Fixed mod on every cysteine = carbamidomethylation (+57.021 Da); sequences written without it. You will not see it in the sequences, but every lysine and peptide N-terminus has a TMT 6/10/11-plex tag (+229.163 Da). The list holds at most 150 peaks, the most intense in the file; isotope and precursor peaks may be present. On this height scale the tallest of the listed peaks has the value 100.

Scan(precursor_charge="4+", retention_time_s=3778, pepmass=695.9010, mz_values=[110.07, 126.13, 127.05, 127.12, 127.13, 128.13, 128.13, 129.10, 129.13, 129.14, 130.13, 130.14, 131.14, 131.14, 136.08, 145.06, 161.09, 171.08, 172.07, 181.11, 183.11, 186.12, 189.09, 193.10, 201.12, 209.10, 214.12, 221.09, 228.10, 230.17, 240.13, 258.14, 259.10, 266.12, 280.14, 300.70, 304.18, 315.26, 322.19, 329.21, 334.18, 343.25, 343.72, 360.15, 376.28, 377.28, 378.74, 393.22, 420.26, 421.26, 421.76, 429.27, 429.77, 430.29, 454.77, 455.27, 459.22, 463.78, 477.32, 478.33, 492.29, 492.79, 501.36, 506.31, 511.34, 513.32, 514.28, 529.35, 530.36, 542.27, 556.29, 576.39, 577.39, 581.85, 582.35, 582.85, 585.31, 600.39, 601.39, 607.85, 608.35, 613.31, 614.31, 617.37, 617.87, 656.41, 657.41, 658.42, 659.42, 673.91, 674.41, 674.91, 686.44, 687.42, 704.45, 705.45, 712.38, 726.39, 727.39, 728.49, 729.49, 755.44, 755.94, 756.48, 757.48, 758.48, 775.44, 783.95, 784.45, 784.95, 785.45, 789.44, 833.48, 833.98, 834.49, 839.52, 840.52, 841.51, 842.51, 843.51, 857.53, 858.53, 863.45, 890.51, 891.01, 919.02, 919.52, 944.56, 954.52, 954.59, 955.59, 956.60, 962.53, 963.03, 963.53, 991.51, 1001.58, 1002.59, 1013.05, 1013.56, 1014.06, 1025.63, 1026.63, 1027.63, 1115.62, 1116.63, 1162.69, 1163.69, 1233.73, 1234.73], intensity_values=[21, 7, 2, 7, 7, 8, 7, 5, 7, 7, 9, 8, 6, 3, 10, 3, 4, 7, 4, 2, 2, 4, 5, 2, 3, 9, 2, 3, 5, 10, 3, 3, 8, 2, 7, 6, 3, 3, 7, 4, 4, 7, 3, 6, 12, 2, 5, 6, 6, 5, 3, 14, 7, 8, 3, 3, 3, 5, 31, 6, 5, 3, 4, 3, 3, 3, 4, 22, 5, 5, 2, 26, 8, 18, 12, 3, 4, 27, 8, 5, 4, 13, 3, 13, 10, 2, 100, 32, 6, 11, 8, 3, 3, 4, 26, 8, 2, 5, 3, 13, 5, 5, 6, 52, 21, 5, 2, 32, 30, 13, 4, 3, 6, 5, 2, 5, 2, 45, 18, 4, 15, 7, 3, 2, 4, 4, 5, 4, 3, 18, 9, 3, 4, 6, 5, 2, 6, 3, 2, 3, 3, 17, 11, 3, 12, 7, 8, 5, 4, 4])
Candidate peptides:
1) ISVAGVTSGNVGYLAHAIHQVTK (0.99)
Mods: only the fixed ones
Molecular formula: C119[13C]8H208N32[15N]2O35
Error: -0.1 ppm
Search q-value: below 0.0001
Source protein: Aspartate aminotransferase, mitochondrial (Got2, P05202)
Species: Mus musculus
Order taken from the database: none
Peak assignments: 110.07 immonium H, 126.13 reporter, 127.05 internal SG-H2O, 127.12 reporter, 127.13 reporter, 128.13 reporter, 128.13 reporter, 129.13 reporter, 129.14 reporter, 130.13 reporter, 130.14 reporter, 131.14 reporter, 131.14 reporter, 136.08 immonium Y, 145.06 internal SG, 161.09 internal TS-CO, 171.08 internal TS-H2O, 172.07 internal GN, 181.11 internal AH-CO, 183.11 internal VT-H2O, 186.12 internal NV-CO, 189.09 internal TS, 193.10 internal GY-CO, 201.12 internal VT, 209.10 internal AH, 214.12 internal NV, 221.09 internal GY, 230.17 intact tag, 240.13 internal SVA-H2O, 258.14 internal SVA, 259.10 internal SGN, 266.12 internal HQ, 280.14 internal AHA, 315.26 a1, 322.19 internal LAH, 334.18 internal GYL, 343.25 b1, 343.72 y4-H2O^2, 360.15 internal TSGN, 376.28 y1, 377.28 y1 isotope, 393.22 internal LAHA, 421.26 y5^2, 421.76 y5^2 isotope, 430.29 b2, 477.32 y2, 478.33 y2 isotope, 501.36 a3, 511.34 b3-H2O, 513.32 y7^2, 529.35 b3, 530.36 b3 isotope, 576.39 y3, 577.39 y3 isotope, 581.85 y8^2, 582.35 y8^2 isotope, 582.85 y8^2 2nd isotope, 600.39 b4, 601.39 b4 isotope, 617.37 y9^2, 617.87 y9^2 isotope, 657.41 b5, 658.42 b5 isotope, 659.42 b5 2nd isotope, 673.91 y10^2, 674.41 y10^2 isotope, 674.91 y10^2 2nd isotope, 686.44 y4-H2O, 687.42 y4-NH3, 704.45 y4, 705.45 y4 isotope, 728.49 a6, 729.49 a6 isotope, 755.44 y11^2, 755.94 y11^2 isotope, 756.48 b6, 757.48 b6 isotope, 758.48 b6 2nd isotope, 775.44 y12-NH3^2, 783.95 y12^2, 784.45 y12^2 isotope, 784.95 y12^2 2nd isotope, 785.45 y12^2 3rd isotope, 833.48 y13^2, 833.98 y13^2 isotope, 834.49 y13^2 2nd isotope, 839.52 b7-H2O, 841.51 y5, 842.51 y5 isotope, 843.51 y5 2nd isotope, 857.53 b7, 858.53 b7 isotope, 890.51 y14^2, 891.01 y14^2 isotope, 919.02 y15^2, 919.52 y15^2 isotope, 944.56 b8, 954.59 y6, 955.59 y6 isotope, 956.60 y6 2nd isotope, 962.53 y16^2, 963.03 y16^2 isotope, 963.53 y16^2 2nd isotope, 1001.58 b9, 1002.59 b9 isotope, 1013.05 y17^2, 1013.56 y17^2 isotope, 1014.06 y17^2 2nd isotope, 1025.63 y7, 1026.63 y7 isotope, 1027.63 y7 2nd isotope, 1115.62 b10, 1116.63 b10 isotope, 1162.69 y8, 1163.69 y8 isotope, 1233.73 y9, 1234.73 y9 isotope

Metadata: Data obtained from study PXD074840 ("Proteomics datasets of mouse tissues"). Species: Mus musculus. Conditions of this sample: strain: C57BL/6N; sex: male and female mixed in TMT set. Digestion protease: trypsin. MS instrument: Orbitrap Exploris 240 | fragmentation: HCD.